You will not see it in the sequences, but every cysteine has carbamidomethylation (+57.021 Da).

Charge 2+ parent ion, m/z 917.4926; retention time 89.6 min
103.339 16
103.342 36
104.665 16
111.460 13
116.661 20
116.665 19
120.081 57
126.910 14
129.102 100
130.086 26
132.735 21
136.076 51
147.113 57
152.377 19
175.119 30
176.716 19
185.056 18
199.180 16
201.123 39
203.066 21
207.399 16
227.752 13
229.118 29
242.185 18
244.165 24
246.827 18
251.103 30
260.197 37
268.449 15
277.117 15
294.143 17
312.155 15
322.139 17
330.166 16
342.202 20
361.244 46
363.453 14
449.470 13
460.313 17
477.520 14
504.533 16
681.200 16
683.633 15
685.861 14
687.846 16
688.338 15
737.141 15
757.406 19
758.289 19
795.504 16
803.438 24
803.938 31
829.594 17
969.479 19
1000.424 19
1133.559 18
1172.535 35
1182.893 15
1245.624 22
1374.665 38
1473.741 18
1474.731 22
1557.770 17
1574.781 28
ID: IDIVCRPDYIEVTLK 99%
PTMs: only the fixed ones | Molecular formula: C82H136N20O25S | Calculated monoisotopic mass: 1832.9706 Da | Precursor mass error: +0.0 ppm | Intensity explained: 47%
Assignments: 129.102 = y1-H2O | 130.086 = y1-NH3 | 136.076 = imm. Y | 147.113 = y1 | 201.123 = a2 | 229.118 = b2 | 242.185 = y2-H2O | 260.197 = y2 | 312.155 = int. EVT-H2O | 330.166 = int. EVT | 342.202 = b3 | 361.244 = y3 | 460.313 = y4 | 687.846 = b11^2 | 757.406 = b6 | 803.438 = y13^2 | 803.938 = y13^2+i | 969.479 = b8 | 1245.624 = b10 | 1374.665 = b11 | 1473.741 = b12 | 1557.770 = b13-NH3 | 1574.781 = b13

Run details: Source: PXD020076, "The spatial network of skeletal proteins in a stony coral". The analysed material came from Stylophora pistillata. Bleached skeletal powder cross-linked with BS3 (5 or 10 mM), decalcified in 0.5 M EDTA into soluble and insoluble fractions, SDS-PAGE stacked, in-gel trypsin digestion; C18 reversed-phase LC-MS/MS on Q Exactive HF, cross-link search. The sample: material: skeleton (cleaned skeletal powder); treatment: BS3 cross-linking; extract: EDTA-soluble skeletal organic matrix. Enzyme used for proteolysis: trypsin. Recorded on Q Exactive HF.